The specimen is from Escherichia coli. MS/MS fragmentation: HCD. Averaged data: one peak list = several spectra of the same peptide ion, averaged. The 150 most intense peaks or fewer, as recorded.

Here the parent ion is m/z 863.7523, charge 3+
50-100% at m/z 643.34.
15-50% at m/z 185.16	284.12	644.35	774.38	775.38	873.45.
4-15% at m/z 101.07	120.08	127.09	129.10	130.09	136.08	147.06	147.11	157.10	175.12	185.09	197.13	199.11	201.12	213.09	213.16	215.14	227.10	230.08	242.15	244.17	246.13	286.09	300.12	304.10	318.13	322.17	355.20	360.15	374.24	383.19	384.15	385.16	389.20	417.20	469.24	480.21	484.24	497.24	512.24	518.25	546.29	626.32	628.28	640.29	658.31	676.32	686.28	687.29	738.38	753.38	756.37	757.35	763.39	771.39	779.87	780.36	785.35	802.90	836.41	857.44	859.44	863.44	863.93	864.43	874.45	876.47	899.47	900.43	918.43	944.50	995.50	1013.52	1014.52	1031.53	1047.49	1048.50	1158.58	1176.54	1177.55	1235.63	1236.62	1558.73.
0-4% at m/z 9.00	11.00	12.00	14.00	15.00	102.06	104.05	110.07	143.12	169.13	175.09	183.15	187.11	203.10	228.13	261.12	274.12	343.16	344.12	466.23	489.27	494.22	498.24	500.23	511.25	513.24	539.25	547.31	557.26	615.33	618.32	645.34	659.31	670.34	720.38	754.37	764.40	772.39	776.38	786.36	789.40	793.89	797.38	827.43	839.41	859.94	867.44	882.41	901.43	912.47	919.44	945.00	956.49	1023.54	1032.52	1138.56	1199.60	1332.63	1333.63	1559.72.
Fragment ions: 102.06 -> imm. E, 104.05 -> imm. M, 129.10 -> y1-H2O, 130.09 -> y1-NH3, 147.11 -> y1, 157.10 -> int. GV, 185.09 -> b2-H2O, 197.13 -> int. TI-H2O, 199.11 -> int. PE-CO, 201.12 -> int. VT, 203.10 -> b2, 215.14 -> int. TI, 227.10 -> int. PE, 228.13 -> int. NI, 230.08 -> int. DN, 246.13 -> int. M(carb)V-CO, 274.12 -> int. M(carb)V, 284.12 -> int. PEG, 286.09 -> int. EM(carb)-H2O, 300.12 -> b3-H2O, 304.10 -> int. EM(carb), 318.13 -> b3, 322.17 -> y6^2, 343.16 -> int. DNI, 374.24 -> y3, 383.19 -> int. PEGV, 384.15 -> int. PGDN, 389.20 -> a4, 417.20 -> b4, 489.27 -> y4, 497.24 -> int. PGDNI, 498.24 -> int. PGDNI iso1, 500.23 -> b5-H2O, 512.24 -> int. PEGVE, 513.24 -> int. PEGVE iso1, 518.25 -> b5, 546.29 -> y5, 557.26 -> b6-H2O, 643.34 -> y6, 644.35 -> y6 iso1, 645.34 -> y6 iso2, 658.31 -> b7-H2O, 659.31 -> b7-H2O iso1, 676.32 -> b7, 686.28 -> int. PEGVEM(carb), 687.29 -> int. PEGVEM(carb) iso1, 756.37 -> y7-H2O, 757.35 -> y7-NH3, 771.39 -> b8-H2O, 772.39 -> b8-H2O iso1, 774.38 -> y7, 775.38 -> y7 iso1, 776.38 -> y7 iso2, 779.87 -> y14^2, 780.36 -> y14^2 iso1, 789.40 -> b8, 836.41 -> y15^2, 873.45 -> y8, 874.45 -> y8 iso1, 900.43 -> b9-H2O, 901.43 -> b9-H2O iso1, 918.43 -> b9, 919.44 -> b9 iso1, 1013.52 -> b10-H2O, 1014.52 -> b10-H2O iso1, 1031.53 -> b10, 1032.52 -> b10 iso1, 1047.49 -> y9, 1048.50 -> y9 iso1, 1176.54 -> y10, 1177.55 -> y10 iso1, 1332.63 -> y12, 1333.63 -> y12 iso1, 1558.73 -> y14, 1559.72 -> y14 iso1
Candidates, best first: {"TTDVTGTIELPEGVEM(carb)VMPGDNIK": "99%"}
PTMs: carbamylation on M16 | Formula: C109H181N27O41S2 | Calculated monoisotopic mass: 2588.2350 Da | Matched intensity: 65% | Stretches of unproven order: G6-T7, P11-E12, G13-V14, N22-I23